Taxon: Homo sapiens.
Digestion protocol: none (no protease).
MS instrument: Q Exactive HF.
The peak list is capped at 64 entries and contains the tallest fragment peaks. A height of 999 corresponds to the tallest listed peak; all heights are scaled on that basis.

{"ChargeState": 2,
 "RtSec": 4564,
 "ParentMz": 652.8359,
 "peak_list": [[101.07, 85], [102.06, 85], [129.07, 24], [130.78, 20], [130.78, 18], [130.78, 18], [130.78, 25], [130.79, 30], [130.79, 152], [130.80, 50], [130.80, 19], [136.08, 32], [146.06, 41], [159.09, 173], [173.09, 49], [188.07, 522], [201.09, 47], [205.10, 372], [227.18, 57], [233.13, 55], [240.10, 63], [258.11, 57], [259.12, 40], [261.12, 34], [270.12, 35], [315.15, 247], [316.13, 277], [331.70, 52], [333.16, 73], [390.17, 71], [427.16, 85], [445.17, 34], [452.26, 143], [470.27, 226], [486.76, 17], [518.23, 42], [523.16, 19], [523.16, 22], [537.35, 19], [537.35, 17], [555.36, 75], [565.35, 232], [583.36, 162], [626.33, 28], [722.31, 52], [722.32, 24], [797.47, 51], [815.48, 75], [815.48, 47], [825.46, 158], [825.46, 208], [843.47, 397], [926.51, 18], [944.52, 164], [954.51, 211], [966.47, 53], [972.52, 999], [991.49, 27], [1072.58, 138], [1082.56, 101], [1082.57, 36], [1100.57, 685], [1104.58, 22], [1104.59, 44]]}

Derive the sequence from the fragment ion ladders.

Precursor: m/z 652.8359; charge: 2+; neutral mass: 1303.657 Da.

y series, C-terminal end first, starting from the mass of water plus a proton (19.018):
y1 205.10: +186.08 = W
y2 333.16: +128.06 = Q
y(n) 722.31: +389.15 = a stretch that the mass alone does not identify
y(n) 991.49: +269.18 = a gap that fits L/I + R (order open)
y(n) 1104.58: +113.09 = L/I
The gap from the last y ion to the whole peptide (MH+) is 200.08, which corresponds to a gap that fits A + E (order open)

b series, read from the N-terminus, starting from a proton (1.007):
b2 201.09: +200.08 = a gap that fits A + E (order open)
b4 470.27: +269.18 = a gap that fits L/I + R (order open)
b5 583.36: +113.09 = L/I
b7 843.47: +260.11 = a gap that fits L/I + M(+15.99), or P + Y (order open)
b8 972.52: +129.05 = E
b9 1100.57: +128.05 = Q
Last b -> MH+ - H2O (whole peptide): 186.08 = W

Across the two ladders, b 470.27 to the complement of y 991.49: 156.09 = R

Combined: <gap 200.08>LRL<gap 260.11>EQW. These steps give only the mass of each gap. Mass does not tell L from I, so L stands for either.

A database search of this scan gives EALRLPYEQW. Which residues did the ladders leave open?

- EA: calculated 200.080, observed 200.08
- PY: calculated 260.116, observed 260.11
Total: 1303.656 Da calculated, 1303.657 Da from the precursor.

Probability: 0.99
Annotated peaks: y(1) at 205.10, y(2) at 333.16, y(5) at 722.31, y(7) at 991.49, y(8) at 1104.58, b(2) at 201.09, b(4) at 470.27, b(5) at 583.36, b(7) at 843.47, b(8) at 972.52, b(8)++ at 486.76, b(9) at 1100.57, y(2)-H2O at 315.15, y(2)-NH3 at 316.13, y(3)-NH3 at 445.17, b(4)-H2O at 452.26, b(5)-H2O at 565.35, b(6)-H2O++ at 331.70, b(7)-H2O at 825.46, b(8)-H2O at 954.51, b(9)-H2O at 1082.57, a(1) at 102.06, a(2) at 173.09, a(5) at 555.36, a(7) at 815.48, a(8) at 944.52, a(9) at 1072.58, int. PY-CO at 233.13, int. EQ-H2O at 240.10, int. EQ at 258.11, int. PY at 261.12, int. PYE at 390.17, int. PYEQ at 518.23, imm. Q at 101.07, imm. Y at 136.08, imm. W at 159.09